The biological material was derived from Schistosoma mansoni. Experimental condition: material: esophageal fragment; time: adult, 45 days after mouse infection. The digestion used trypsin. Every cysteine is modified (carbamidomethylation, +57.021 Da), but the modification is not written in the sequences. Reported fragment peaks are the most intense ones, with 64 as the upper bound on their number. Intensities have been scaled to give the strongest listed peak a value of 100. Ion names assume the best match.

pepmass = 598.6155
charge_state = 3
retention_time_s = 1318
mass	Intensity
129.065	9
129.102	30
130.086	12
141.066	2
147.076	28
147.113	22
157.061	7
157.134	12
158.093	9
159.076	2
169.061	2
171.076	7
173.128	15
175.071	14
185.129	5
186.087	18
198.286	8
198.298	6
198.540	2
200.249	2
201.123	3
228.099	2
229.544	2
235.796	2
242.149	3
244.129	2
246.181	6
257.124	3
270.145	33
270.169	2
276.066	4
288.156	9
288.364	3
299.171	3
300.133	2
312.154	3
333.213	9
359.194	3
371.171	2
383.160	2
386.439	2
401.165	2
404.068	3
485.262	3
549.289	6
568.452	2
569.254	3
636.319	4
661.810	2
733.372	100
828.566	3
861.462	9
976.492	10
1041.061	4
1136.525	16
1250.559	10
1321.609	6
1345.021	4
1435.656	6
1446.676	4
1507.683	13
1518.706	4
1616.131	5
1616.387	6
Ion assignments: 147.113 y1; 246.181 y2; 333.213 y3; 549.289 y5; 636.319 y6; 733.372 y7; 861.462 y8; 976.492 y9; 1136.525 y10; 1250.559 y11; 1321.609 y12; 1435.656 y13; 175.071 b2; 288.156 b3; 359.194 b4; 129.102 y1-H2O; 130.086 y1-NH3; 157.061 b2-H2O; 270.145 b3-H2O; 147.076 a2; 157.134 int. LA-CO; 158.093 int. AN-CO; 173.128 int. SL-CO; 185.129 int. LA; 186.087 int. AN; 201.123 int. SL; 244.129 int. DK; 257.124 int. ANA; 276.066 int. CD; 299.171 int. LAN; 401.165 int. PSSE
Peptide: SSLANANCDKPSSESVK (confidence 99%)
Mods: only the fixed ones | Error: -0.8 ppm | Share of listed intensity explained: 78% | Bond coverage: 14 of 16 | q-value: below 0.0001